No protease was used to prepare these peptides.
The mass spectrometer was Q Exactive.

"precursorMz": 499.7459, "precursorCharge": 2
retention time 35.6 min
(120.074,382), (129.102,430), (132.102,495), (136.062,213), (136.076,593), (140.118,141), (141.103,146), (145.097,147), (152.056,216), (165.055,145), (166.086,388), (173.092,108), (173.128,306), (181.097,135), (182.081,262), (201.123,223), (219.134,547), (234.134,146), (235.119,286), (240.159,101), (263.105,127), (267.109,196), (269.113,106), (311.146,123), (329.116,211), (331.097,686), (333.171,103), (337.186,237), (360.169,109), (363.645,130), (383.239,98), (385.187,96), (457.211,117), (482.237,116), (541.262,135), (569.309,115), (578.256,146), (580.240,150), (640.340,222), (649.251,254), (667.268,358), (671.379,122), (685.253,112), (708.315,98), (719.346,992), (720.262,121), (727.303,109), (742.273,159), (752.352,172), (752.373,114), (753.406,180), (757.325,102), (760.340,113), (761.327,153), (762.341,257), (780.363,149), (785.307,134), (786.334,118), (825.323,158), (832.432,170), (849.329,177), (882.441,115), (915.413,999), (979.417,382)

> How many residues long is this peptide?
Number of residues: 9.

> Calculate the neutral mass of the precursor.
Evaluating 2 × (m/z − 1.00728) gives 997.477 Da.

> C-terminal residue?
L/I, that is, leucine or isoleucine.

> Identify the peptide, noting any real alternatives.
SPHEESISL 99%

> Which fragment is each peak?
y1 at 132.102; y2-H2O at 201.123; y2 at 219.134; b5 at 580.240; b6-H2O at 649.251; b6 at 667.268; b7-H2O at 762.341

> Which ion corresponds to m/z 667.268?
The ion observed at m/z 667.268 is b6. It represents the first 6 residues (SPHEES), charge 1+.

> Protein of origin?
Histone-lysine N-methyltransferase 2C (KMT2C, Q8NEZ4), residues 701 to 709.

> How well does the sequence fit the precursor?
A theoretical m/z of 499.7431 puts the error at +5.6 ppm.